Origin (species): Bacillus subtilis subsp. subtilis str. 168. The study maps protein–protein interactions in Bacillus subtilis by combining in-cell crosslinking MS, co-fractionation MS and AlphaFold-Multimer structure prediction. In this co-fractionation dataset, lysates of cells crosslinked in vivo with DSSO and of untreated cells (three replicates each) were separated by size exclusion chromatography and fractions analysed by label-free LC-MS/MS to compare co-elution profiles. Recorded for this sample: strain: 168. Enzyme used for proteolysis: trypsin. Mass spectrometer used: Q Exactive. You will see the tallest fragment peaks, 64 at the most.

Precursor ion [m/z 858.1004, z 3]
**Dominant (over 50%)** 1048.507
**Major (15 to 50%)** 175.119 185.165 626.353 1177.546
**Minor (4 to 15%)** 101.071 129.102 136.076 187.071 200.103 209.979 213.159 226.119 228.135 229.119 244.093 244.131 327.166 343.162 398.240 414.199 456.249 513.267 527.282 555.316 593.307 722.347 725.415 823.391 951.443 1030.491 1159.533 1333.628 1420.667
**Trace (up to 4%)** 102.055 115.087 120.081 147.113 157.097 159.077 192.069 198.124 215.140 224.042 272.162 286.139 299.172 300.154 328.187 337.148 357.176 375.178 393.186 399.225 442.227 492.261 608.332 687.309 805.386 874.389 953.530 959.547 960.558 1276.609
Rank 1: VLDGAVAVLDAQSGVEPQTETVW(+31.99)R
Certainty: strong
Formula: C111H178N30O40
Calculated monoisotopic mass: 2571.2817 Da
Precursor error: -0.9 ppm
Bond coverage: 19 of 23
From protein: Elongation factor G (fusA, P80868)
Protein positions: 98-121
Stretches of unproven order: V1-L2, G4-A5, L9-D10, A11-Q12
Peak identities:
m/z 101.071: imm(Q)
m/z 102.055: imm(E)
m/z 129.102: internal GV-CO
m/z 157.097: internal GV
m/z 159.077: internal DA-CO
m/z 175.119: y1
m/z 185.165: a2
m/z 187.071: internal DA
m/z 198.124: internal PQ-CO
m/z 200.103: internal AQ
m/z 213.159: b2
m/z 226.119: internal PQ
m/z 228.135: internal GAV
m/z 229.119: internal LD
m/z 244.093: internal DGA
m/z 244.131: internal SGV
m/z 286.139: internal LDG
m/z 299.172: internal GAVA
m/z 300.154: internal LDA
m/z 327.166: internal PQT
m/z 328.187: b3
m/z 343.162: internal DGAV
m/z 357.176: internal LDGA
m/z 375.178: y2-H2O
m/z 393.186: y2
m/z 399.225: internal AVLD
m/z 456.249: b5
m/z 492.261: y3
m/z 555.316: b6
m/z 593.307: y4
m/z 608.332: b7-H2O
m/z 626.353: b7
m/z 722.347: y5
m/z 725.415: b8
m/z 805.386: y6-H2O
m/z 823.391: y6
m/z 951.443: y7
m/z 953.530: b10
m/z 1030.491: y8-H2O
m/z 1048.507: y8
m/z 1159.533: y9-H2O
m/z 1177.546: y9
m/z 1276.609: y10
m/z 1333.628: y11
m/z 1420.667: y12